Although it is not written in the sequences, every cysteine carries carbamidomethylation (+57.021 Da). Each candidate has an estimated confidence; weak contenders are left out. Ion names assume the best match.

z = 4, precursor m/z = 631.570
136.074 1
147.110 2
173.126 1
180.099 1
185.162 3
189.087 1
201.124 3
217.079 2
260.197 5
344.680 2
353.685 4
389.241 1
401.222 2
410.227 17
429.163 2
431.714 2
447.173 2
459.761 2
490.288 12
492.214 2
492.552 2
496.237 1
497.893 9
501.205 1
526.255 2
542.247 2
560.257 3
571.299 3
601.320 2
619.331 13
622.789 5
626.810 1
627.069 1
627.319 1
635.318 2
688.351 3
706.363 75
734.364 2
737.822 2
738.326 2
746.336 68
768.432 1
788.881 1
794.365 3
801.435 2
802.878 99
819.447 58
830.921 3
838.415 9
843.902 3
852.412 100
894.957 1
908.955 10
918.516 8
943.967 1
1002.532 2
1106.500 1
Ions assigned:
mz,ion
136.07,imm. Y
201.12,int(IS)
260.20,y2
344.68,y6-H2O^2+
353.69,y6^2+
389.24,y3
401.22,y7-H2O^2+
410.23,y7^2+
431.71,b6^2+
447.17,int(SETE)
459.76,y8^2+
490.29,y4
496.24,b7^2+
497.89,b11^3+
501.21,int(DRND)
571.30,b4
601.32,y5-H2O
619.33,y5
622.79,b9-H2O^2+
627.07,precursor-NH3^4+
627.32,precursor-NH3^4+ 13C
635.32,b15^3+
688.35,y6-H2O
706.36,y6
734.36,b5
737.82,b11-NH3^2+
738.33,b11-NH3^2+ 13C
746.34,b11^2+
794.37,b12-NH3^2+
801.44,y7-H2O
802.88,b12^2+
819.45,y7
830.92,y14^2+
843.90,b13-NH3^2+
852.41,b13^2+
894.96,y15^2+
908.96,b14^2+
918.52,y8
1106.50,b8
Candidate: WRVEYQEDRNDLVISETELK with an M+1 precursor (probable, 90%)
PTMs: none | Elemental formula: C110H172N30O38 | Calculated mass: 2521.2449 Da | Matched intensity: 93% | Cleavages seen: 13 of 19 | Protein: Adenylyl cyclase-associated protein 2 (CAP2, P40123) | Neutral mass: 2522.251 Da (M+1 peak)

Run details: Species: Homo sapiens. The digestion used trypsin. Precursors were fragmented using HCD.